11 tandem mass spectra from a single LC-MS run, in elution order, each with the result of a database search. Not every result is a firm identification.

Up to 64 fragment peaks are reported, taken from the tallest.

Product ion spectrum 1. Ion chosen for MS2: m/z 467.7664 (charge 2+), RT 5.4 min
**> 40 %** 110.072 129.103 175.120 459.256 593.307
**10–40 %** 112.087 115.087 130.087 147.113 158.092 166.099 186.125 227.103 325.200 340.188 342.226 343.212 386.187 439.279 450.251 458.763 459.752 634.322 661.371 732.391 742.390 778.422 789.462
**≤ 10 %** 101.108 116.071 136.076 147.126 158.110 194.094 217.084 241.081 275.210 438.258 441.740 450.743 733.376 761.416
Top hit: GKRPSFSR
Estimated confidence: 0.55
Runners-up: none found
Peaks accounted for:
  101.108 immonium K
  112.087 immonium R-17
  158.092 y1-17
  175.120 y1
  186.125 b2
  325.200 b3-17
  342.226 b3
  439.279 b4
  458.763 precursor-18^2
  459.256 precursor-17^2
  593.307 y5

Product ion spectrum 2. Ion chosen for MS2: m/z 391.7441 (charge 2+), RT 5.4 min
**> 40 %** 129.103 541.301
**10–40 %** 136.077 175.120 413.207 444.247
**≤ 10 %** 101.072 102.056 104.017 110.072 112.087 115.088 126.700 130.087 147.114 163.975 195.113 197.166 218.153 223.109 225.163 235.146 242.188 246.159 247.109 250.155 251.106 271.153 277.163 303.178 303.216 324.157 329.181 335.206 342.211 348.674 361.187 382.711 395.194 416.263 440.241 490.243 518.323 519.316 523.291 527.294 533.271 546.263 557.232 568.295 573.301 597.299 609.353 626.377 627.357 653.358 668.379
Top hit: LKPPEAK
Estimated confidence: 0.85
Runners-up: none found
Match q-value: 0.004
Peaks accounted for:
  102.056 immonium E
  129.103 y1-18
  130.087 y1-17
  147.114 y1
  218.153 y2
  225.163 b2-17
  242.188 b2
  271.153 y5^2
  324.157 internal-PPE
  329.181 y3-18
  335.206 y6^2
  395.194 internal-PPEA
  444.247 y4
  523.291 y5-18
  541.301 y5

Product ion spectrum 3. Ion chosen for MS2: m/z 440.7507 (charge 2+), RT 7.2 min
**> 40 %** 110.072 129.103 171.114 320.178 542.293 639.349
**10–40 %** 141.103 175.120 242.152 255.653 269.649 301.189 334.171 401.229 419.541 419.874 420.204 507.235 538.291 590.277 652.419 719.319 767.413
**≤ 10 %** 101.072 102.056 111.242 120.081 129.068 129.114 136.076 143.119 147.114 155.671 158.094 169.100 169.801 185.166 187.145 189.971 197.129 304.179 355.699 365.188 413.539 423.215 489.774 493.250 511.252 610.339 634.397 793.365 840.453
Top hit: unidentified

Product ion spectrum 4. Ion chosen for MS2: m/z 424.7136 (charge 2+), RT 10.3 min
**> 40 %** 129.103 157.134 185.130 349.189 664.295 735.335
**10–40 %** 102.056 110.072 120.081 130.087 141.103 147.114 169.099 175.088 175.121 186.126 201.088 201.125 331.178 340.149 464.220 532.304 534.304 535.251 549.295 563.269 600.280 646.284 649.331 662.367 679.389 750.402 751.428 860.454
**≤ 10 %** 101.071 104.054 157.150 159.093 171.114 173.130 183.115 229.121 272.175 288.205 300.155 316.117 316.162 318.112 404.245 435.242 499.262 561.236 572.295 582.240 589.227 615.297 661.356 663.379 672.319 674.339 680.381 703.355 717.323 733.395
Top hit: LAEMAEGK
Estimated confidence: 0.75
Runners-up: none found
Peaks accounted for:
  102.056 immonium E
  104.054 immonium M
  129.103 y1-18
  130.087 y1-17
  147.114 y1
  157.134 a2
  185.130 b2
  535.251 y5
  646.284 y6-18
  664.295 y6
  717.323 y7-18
  735.335 y7

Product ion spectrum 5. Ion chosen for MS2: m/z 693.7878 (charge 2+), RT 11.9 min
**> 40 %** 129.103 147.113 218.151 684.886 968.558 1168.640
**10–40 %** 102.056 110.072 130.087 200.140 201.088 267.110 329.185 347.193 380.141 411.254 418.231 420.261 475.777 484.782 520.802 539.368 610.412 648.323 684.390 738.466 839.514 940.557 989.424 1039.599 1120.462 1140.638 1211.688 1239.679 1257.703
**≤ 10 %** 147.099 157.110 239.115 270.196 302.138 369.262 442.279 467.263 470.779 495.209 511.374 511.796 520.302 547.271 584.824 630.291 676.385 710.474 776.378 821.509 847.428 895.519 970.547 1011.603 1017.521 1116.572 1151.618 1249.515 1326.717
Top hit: not identified
A peptide near this m/z would explain some peaks: RIVGIAQTEAEAK/2 at m/z 693.39, with y1 147.113, y2 218.151, y3 347.193, b3 369.262, y4 418.231, b5 539.368, y5 547.271, y6 648.323, b7 738.466, y7 776.378, b8 839.514, b9 968.558, y10 1017.521

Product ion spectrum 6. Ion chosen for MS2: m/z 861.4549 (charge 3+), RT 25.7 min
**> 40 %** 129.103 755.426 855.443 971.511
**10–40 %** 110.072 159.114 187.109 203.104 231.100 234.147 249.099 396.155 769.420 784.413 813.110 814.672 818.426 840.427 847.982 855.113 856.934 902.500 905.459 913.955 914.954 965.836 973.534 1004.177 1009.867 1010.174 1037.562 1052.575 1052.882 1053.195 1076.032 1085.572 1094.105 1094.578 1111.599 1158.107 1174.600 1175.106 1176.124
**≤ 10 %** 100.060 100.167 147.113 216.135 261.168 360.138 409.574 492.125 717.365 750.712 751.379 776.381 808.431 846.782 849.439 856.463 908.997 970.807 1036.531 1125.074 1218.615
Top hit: no confident match

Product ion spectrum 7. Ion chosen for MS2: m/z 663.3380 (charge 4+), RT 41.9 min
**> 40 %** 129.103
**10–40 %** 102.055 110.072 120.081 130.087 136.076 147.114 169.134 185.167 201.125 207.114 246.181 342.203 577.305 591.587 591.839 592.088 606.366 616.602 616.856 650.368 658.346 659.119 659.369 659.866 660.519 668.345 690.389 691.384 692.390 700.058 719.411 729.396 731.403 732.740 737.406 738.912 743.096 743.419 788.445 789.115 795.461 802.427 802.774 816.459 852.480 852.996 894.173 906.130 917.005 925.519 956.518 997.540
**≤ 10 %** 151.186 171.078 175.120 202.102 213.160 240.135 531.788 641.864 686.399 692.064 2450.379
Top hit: unknown

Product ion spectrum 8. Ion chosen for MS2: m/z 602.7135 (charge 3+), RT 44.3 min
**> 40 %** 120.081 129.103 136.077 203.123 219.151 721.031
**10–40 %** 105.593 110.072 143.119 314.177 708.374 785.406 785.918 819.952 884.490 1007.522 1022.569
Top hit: no peptide assigned

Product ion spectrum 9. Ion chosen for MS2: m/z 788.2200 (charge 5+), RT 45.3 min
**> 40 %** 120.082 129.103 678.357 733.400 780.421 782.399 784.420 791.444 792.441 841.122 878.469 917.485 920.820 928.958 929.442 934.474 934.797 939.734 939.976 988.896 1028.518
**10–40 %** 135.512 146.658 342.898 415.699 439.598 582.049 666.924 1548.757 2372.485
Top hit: unassigned

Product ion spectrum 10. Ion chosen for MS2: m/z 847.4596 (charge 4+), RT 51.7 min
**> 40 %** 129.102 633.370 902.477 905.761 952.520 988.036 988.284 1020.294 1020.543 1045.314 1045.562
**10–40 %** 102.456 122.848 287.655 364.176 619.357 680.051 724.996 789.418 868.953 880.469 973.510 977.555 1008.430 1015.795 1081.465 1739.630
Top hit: not identified

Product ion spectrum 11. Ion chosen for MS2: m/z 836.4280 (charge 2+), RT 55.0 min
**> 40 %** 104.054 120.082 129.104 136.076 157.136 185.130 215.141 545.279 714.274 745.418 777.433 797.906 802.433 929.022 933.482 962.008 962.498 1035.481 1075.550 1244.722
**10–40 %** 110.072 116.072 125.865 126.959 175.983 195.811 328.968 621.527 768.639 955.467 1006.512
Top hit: no reliable match

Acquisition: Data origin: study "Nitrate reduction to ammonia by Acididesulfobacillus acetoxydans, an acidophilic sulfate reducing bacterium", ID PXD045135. The specimen is from Acididesulfobacillus acetoxydans. Conditions of this sample: strain: DSM 29876; material: cells; medium: anoxic basal medium with glycerol and yeast extract; time: mid-exponential phase; treatment: nitrate as electron acceptor (20 mM nitrate). Proteolysis was carried out with trypsin. Instrument: Orbitrap Exploris 480; fragmentation: HCD.